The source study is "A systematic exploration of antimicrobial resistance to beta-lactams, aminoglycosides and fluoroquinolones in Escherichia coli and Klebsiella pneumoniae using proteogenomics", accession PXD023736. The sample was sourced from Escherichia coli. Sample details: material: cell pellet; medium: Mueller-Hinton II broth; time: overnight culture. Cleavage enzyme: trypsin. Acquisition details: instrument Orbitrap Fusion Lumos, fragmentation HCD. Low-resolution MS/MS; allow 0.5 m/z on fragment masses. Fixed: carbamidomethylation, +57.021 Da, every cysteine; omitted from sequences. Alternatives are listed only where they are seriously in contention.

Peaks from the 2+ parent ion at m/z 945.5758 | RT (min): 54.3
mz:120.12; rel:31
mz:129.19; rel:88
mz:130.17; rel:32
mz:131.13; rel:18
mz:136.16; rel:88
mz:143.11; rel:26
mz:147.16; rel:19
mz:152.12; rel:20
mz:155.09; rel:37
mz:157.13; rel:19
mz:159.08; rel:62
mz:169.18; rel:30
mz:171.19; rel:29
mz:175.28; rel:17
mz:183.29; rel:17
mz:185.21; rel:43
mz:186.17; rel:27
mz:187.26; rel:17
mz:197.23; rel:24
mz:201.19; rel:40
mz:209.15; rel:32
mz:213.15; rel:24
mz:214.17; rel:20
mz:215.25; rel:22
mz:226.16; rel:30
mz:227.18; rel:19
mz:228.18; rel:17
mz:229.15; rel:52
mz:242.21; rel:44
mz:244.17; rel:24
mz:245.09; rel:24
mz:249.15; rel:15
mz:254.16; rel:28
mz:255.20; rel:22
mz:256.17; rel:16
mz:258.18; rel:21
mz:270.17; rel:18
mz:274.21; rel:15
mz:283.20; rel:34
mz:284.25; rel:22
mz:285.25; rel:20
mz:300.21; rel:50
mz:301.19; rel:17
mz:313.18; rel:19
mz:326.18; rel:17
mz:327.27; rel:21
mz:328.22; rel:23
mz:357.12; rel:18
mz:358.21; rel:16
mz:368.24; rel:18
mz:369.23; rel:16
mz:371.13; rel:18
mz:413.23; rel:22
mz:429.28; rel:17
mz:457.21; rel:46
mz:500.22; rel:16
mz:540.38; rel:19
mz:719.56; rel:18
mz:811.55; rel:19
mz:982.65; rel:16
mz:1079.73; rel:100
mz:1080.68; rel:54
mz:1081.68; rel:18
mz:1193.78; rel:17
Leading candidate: VIDEIKLPPGTIIGAVVR
Assignment confidence: 0.90
Mods: none
Formula: C87H152N22O24
Calculated monoisotopic mass: 1889.1350 Da
Intensity explained: 26%
Cleavages seen: 7 of 17
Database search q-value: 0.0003
Species: Escherichia coli
Neutral mass: 1889.137 Da
Stretches of unproven order: V1-I2, I5-L7, P9-V16
Peak labels: y1 +R 175.28, y2 +V 274.21, y10 982.65, y11 +P 1079.73, y11++ 540.38, b2 +VI 213.15, b3 +D 328.22, b4 +E 457.21, b7 +IKL 811.55, y1-H2O 157.13, a2 185.21, a3 300.21, a4 429.28, y11 iso1 1080.68